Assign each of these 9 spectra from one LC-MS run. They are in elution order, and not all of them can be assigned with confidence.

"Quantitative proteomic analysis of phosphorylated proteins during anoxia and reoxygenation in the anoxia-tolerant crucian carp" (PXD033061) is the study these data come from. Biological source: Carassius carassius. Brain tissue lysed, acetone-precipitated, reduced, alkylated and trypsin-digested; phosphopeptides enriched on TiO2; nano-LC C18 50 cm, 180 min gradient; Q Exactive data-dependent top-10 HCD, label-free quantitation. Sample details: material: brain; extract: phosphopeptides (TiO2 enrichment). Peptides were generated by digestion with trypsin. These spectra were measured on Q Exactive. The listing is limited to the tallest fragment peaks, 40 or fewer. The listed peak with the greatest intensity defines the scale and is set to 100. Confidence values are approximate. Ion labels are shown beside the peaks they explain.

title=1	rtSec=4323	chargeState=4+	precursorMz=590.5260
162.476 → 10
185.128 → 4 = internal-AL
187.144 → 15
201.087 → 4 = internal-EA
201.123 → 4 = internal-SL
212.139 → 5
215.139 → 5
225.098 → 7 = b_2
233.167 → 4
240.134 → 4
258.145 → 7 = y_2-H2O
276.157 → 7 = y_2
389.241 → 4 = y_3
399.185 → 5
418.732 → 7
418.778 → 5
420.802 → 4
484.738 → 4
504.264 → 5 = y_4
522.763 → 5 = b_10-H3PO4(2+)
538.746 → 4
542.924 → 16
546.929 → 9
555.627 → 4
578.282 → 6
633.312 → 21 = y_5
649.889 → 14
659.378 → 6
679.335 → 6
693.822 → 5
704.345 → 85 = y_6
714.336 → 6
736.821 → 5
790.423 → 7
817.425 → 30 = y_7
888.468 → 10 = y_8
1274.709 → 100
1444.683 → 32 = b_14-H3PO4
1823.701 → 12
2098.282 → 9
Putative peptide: HSS(ph)LGDHKSLEAEALAEDIEK, possible or HSSLGDHKS(ph)LEAEALAEDIEK, unlikely
Positional isomers that this scan does not fully resolve.

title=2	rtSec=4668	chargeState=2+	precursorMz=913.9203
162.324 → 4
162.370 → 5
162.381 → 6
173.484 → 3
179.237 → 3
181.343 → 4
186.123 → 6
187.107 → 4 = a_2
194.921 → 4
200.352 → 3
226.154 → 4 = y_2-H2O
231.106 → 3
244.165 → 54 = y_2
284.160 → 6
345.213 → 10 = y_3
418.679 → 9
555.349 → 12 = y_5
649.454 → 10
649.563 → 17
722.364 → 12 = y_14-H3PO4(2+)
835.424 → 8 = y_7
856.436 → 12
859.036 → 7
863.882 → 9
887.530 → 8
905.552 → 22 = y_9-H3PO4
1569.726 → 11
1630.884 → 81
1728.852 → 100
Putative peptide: DVAGKDAS(ph)PAIS(ph)PLTPK, probable

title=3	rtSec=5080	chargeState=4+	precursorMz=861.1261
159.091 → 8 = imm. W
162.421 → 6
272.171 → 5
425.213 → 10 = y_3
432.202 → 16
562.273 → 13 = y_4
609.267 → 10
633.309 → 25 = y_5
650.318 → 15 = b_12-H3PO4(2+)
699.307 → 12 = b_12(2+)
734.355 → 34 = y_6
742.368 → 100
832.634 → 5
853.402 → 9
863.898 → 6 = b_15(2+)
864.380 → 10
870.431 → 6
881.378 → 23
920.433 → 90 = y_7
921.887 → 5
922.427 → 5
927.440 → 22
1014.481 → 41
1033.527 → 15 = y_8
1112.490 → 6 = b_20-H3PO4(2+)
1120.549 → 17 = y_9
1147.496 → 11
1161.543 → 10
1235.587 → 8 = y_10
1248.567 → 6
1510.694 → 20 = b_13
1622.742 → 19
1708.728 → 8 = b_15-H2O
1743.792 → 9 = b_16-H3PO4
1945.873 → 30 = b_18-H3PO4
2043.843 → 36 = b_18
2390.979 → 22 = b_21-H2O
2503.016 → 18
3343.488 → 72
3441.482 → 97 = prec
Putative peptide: RS(ph)SISRPETTSDLSEDSDYDSIWTAHSYR, unlikely or RSS(ph)ISRPETTSDLSEDSDYDSIWTAHSYR, unlikely or RSSIS(ph)RPETTSDLSEDSDYDSIWTAHSYR, unlikely or RSSISRPETTS(ph)DLSEDSDYDSIWTAHSYR, unlikely
Positional isomers that this scan does not fully resolve.

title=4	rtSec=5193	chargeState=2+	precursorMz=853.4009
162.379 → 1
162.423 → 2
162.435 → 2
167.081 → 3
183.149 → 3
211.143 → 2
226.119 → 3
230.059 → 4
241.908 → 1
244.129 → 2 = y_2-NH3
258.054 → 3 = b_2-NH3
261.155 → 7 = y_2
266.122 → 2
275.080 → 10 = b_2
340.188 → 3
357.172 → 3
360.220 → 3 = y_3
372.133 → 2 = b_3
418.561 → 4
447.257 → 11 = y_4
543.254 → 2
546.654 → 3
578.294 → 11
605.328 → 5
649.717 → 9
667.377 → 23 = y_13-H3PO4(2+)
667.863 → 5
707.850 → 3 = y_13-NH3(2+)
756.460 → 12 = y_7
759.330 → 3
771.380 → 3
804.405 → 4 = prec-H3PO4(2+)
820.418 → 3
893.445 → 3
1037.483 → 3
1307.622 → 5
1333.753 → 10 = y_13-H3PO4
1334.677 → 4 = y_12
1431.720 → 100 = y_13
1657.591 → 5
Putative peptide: C(cam)NPPSLNS(ph)PVLSVNK, probable

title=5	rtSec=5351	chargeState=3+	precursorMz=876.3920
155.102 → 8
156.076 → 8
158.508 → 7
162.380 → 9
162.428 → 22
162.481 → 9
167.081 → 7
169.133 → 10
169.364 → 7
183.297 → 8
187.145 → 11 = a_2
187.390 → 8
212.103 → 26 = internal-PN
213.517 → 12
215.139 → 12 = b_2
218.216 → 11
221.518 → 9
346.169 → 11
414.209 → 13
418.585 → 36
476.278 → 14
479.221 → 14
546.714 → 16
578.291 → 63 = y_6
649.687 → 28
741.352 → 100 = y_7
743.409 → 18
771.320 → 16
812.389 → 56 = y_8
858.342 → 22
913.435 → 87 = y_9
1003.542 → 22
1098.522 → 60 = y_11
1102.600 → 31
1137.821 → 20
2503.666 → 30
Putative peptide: TLPNPPS(ph)EEEAVNAGQTAYSTGSAR, probable or T(ph)LPNPPSEEEAVNAGQTAYSTGSAR, unlikely
Positional isomers that this scan does not fully resolve.

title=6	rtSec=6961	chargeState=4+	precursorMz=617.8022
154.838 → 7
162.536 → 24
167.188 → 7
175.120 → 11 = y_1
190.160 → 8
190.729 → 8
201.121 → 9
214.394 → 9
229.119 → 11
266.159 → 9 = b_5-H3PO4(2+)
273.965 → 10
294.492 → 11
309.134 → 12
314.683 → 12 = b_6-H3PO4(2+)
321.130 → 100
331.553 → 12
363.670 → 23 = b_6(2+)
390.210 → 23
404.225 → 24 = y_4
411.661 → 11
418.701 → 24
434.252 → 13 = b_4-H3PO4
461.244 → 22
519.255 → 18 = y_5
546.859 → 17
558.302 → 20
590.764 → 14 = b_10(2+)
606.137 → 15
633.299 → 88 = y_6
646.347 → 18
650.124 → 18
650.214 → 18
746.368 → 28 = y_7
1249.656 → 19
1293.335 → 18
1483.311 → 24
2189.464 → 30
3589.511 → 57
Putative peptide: RPPT(ph)PPPVEEVVQSEINDSAAR, probable

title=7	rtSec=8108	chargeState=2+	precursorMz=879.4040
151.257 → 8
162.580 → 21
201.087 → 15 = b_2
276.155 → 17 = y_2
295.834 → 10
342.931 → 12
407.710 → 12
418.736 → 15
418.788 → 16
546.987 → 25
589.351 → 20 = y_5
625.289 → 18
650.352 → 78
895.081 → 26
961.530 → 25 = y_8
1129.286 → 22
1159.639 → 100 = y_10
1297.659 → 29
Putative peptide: AEGSSS(ph)PTC(cam)VLSLIEK, possible or AEGS(ph)SSPTC(cam)VLSLIEK, unlikely or AEGSS(ph)SPTC(cam)VLSLIEK, unlikely
Positional isomers that this scan does not fully resolve.

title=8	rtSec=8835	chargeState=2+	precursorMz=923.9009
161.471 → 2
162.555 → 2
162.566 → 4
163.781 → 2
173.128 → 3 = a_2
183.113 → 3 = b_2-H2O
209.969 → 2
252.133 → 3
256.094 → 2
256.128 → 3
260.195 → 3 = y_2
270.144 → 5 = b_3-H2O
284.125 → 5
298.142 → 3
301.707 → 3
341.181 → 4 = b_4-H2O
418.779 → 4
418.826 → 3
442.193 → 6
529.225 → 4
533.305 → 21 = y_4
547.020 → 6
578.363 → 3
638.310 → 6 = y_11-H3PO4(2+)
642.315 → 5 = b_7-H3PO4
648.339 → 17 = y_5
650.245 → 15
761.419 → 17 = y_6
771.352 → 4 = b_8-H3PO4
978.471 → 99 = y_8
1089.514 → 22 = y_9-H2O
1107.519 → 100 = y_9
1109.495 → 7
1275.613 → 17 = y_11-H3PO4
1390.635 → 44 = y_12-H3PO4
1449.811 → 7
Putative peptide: LSSADS(ph)VEGC(cam)LDC(cam)LLK, probable or LS(ph)SADSVEGC(cam)LDC(cam)LLK, unlikely
Positional isomers that this scan does not fully resolve.

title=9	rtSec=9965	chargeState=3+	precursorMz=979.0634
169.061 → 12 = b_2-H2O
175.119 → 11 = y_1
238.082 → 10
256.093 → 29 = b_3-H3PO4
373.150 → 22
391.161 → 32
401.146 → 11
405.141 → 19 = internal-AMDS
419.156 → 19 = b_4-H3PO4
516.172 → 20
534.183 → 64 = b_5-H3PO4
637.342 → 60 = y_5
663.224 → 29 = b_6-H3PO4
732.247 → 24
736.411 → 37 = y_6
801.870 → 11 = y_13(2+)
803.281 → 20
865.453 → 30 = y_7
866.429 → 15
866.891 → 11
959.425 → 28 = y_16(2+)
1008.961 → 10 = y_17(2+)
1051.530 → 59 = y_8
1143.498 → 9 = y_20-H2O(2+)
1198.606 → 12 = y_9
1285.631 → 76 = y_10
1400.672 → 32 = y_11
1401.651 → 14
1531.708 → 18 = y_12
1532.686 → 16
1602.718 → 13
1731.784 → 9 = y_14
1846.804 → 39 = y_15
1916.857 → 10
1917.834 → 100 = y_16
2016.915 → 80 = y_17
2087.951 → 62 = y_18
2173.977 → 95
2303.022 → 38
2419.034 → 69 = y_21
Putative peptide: (ac)-SGS(ph)YDESAVADEAMDSFWEVGNYKR, likely or (ac)-S(ph)GSYDESAVADEAMDSFWEVGNYKR, unlikely
Positional isomers that this scan does not fully resolve.